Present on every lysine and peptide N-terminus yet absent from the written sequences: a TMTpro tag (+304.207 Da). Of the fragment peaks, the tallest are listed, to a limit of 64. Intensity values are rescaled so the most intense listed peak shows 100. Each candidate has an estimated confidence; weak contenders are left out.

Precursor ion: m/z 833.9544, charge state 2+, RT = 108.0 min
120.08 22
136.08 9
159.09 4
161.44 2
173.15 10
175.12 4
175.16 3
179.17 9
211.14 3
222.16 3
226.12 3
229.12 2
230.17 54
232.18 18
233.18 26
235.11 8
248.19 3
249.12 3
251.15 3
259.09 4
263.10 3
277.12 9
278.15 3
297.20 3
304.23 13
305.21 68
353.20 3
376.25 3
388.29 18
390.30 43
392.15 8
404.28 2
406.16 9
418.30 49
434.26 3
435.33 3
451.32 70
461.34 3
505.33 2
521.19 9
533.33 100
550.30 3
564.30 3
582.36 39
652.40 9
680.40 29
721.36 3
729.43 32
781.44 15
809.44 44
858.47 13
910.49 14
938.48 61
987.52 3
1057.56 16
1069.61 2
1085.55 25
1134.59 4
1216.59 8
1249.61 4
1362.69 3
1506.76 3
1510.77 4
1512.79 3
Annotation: 451.32 [y1 +K] | 582.36 [y2 +M] | 729.43 [y3 +F] | 858.47 [y4 +E] | 987.52 [y5 +E] | 1134.59 [y6 +F] | 1249.61 [y7 +D] | 418.30 [b1 +L] | 533.33 [b2 +D] | 680.40 [b3 +F] | 809.44 [b4 +E] | 938.48 [b5 +E] | 1085.55 [b6 +F] | 1216.59 [b7 +M] | 390.30 [a1] | 505.33 [a2] | 652.40 [a3] | 781.44 [a4] | 910.49 [a5] | 1057.56 [a6] | 235.11 [int DF-CO] | 249.12 [int FE-CO] | 259.09 [int EE] | 263.10 [int DF] | 277.12 [int FE] | 392.15 [int DFE] | 406.16 [int FEE] | 521.19 [int DFEE] | 120.08 [immonium F] | 305.21 [tag ion]
Peptide candidates:
1) LDFEEFMK (confidence 0.99)
Elemental formula: C65[13C]14H121N11[15N]4O21S; Calculated monoisotopic mass: 1665.8933 Da; Error: +0.6 ppm; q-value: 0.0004; Source protein: Mitochondrial adenyl nucleotide antiporter SLC25A24 (Slc25a24, B1WC67); Residues: 75-82; Measured neutral mass: 1665.894 Da; Residues whose order the peaks leave open: none

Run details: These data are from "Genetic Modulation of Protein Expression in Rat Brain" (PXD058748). Biological source: Rattus norvegicus. Conditions of this sample: material: whole brain. Protease for the digest: trypsin. Spectra were recorded on Orbitrap Fusion using HCD fragmentation.